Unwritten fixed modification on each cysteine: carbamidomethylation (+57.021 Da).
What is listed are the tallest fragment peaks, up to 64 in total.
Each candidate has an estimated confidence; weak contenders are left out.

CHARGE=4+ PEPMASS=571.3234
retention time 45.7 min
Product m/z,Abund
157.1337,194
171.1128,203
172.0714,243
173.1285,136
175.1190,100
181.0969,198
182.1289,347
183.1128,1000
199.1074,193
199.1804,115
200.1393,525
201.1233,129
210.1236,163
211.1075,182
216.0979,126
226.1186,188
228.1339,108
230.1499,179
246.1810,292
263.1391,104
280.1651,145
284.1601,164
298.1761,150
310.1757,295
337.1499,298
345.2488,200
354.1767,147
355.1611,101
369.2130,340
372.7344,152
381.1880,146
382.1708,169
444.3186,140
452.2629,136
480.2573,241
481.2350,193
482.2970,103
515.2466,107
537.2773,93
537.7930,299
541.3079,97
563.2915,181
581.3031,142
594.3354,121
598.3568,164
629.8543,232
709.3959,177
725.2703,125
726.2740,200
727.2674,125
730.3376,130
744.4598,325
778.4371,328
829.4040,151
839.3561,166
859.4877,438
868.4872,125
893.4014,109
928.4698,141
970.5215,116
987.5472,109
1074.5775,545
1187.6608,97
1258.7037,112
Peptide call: QVGNVTKPTVAISQDGDKVVVK
Chance of being right: 99%
Modified residues: none; Elemental formula: C99H172N28O33; Monoisotopic mass: 2281.2642 Da; Precursor mass error: +0.1 ppm; Intensity explained: 68%; Cleavages seen: 11 of 21; Precursor neutral mass: 2281.264 Da; Stretches of unproven order: Q1-V2, G3-K7, P8-V10, G16-K18, V21-K22
Fragment ions:
int(VA) 171.1128
int(GN) 172.0714
y3++ 173.1285
int(PT-H2O) 181.0969
int(VT-H2O) 183.1128
int(PT) 199.1074
a2 200.1393
int(VT) 201.1233
b2-H2O 210.1236
b2-NH3 211.1075
int(SQ) 216.0979
b2 228.1339
int(TK) 230.1499
y2 246.1810
int(PTV-H2O) 280.1651
int(PTV) 298.1761
y3 345.2488
int(PTVA) 369.2130
y7++ 372.7344
b4-H2O 381.1880
b4-NH3 382.1708
y4 444.3186
b5-H2O 480.2573
b5-NH3 481.2350
int(PTVAI) 482.2970
y10++ 537.7930
b6-H2O 581.3031
y11++ 594.3354
y12++ 629.8543
b7-H2O 709.3959
y7 744.4598
y15++ 778.4371
y8 859.4877
y9-NH3 970.5215
y9 987.5472
y10 1074.5775
y11 1187.6608
y12 1258.7037

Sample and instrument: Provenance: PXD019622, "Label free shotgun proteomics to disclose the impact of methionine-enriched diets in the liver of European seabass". The sample is from Dicentrarchus labrax. The sample: material: liver; time: 85 days of feeding. Enzyme: trypsin. Acquisition was done on Q Exactive.